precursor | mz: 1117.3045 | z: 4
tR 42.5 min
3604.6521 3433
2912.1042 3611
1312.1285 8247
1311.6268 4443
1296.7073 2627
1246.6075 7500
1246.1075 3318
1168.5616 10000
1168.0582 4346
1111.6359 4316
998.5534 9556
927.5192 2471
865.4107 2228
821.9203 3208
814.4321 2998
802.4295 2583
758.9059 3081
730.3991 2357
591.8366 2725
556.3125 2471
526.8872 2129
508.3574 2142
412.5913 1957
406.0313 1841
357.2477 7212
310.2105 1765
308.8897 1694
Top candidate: IPVWVANFALANYGSGALMGVPAC[Carbamidomethyl]DERDFEFANLYHIPIK
ID confidence: uncertain, 60%
Runners-up: -
Measured neutral mass: 4465.189 Da
Peak assignments:
3604.6521 3433 [?]
2912.1042 3611 [?]
1312.1285 8247 [y22^2+ isotope]
1311.6268 4443 [y22^2+]
1296.7073 2627 [b12]
1246.6075 7500 [y21^2+ isotope]
1246.1075 3318 [y21^2+]
1168.5616 10000 [y19^2+ isotope]
1168.0582 4346 [y19^2+]
1111.6359 4316 [b10]
998.5534 9556 [b9]
927.5192 2471 [b8]
865.4107 2228 [?]
821.9203 3208 [?]
814.4321 2998 [?]
802.4295 2583 [?]
758.9059 3081 [?]
730.3991 2357 [?]
591.8366 2725 [?]
556.3125 2471 [?]
526.8872 2129 [?]
508.3574 2142 [?]
412.5913 1957 [?]
406.0313 1841 [?]
357.2477 7212 [y3]
310.2105 1765 [b3]
308.8897 1694 [?]

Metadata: Recorded for this sample: organism: Helicobacter pylori. Proteolysis: trypsin.